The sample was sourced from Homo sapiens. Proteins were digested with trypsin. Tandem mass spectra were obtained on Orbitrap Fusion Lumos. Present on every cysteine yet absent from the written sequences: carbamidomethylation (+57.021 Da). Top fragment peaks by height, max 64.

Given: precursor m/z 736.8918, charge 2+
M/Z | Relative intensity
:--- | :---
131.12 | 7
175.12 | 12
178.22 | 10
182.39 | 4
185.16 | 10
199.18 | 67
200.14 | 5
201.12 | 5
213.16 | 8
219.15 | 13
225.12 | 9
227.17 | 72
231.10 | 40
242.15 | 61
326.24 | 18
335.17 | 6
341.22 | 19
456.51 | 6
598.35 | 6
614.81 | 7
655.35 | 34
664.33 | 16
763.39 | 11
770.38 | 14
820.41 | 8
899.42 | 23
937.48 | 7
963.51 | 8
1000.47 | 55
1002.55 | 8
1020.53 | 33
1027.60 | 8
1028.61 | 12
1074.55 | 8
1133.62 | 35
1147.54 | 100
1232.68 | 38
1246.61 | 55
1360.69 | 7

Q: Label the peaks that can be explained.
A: [(1147.54, "y9"), (227.17, "b2"), (199.18, "a2"), (1000.47, "y8"), (1246.61, "y10"), (231.10, "internal-TE"), (655.35, "y5"), (899.42, "y7"), (326.24, "b3"), (770.38, "y6"), (175.12, "y1"), (185.16, "internal-LV-CO"), (213.16, "internal-LV"), (614.81, "y10-H2O++")]

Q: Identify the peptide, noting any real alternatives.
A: ILVFTEDGYFLR (high, 99%)
Likely co-fragmented peptide: IQVLGSLVSLEMGK, charge 2, m/z 737.42; its peaks: b2 242.15, y3 335.17, b3 341.22, y6 664.33, y7 763.39, y10 1020.53, y11 1133.62, y12 1232.68